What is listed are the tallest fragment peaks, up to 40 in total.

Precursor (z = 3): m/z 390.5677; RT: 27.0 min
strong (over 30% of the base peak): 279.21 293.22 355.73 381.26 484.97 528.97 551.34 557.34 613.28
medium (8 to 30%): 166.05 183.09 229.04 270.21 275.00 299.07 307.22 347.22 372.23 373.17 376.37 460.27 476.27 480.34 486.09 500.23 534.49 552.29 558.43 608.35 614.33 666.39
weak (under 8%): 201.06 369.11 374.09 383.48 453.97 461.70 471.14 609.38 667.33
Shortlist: {"IDRDLPLTVK": "99%"}
Formula: C52H92N14O16
Error: -0.3 ppm
Share of listed intensity explained: 45%
Bond coverage: 6 of 9
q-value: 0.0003
Measured neutral mass: 1168.681 Da
Order not fixed by the main ion series: R3-D4, T8-K10
Peak annotations:
a2	201.06
b2	229.04
y5-H2O++	270.21
y5++	279.21
b5++	307.22
y3	347.22
b6++	355.73
b8-H2O++	453.97
y4	460.27
y8++	471.14
b4	500.23
y9++	528.97
y5	557.34
y5 M+1	558.43
b5	613.28
b5 M+1	614.33

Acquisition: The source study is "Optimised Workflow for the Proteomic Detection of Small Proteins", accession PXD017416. The material is from Bacillus subtilis subsp. subtilis str. 168. Sample conditions: strain: 168 trp+; material: cells (intracellular proteins); extract: Lys-C digest; method: LTQ Orbitrap Elite, CID. Fragmentation method: CID. Fragment tolerance: 0.5 m/z.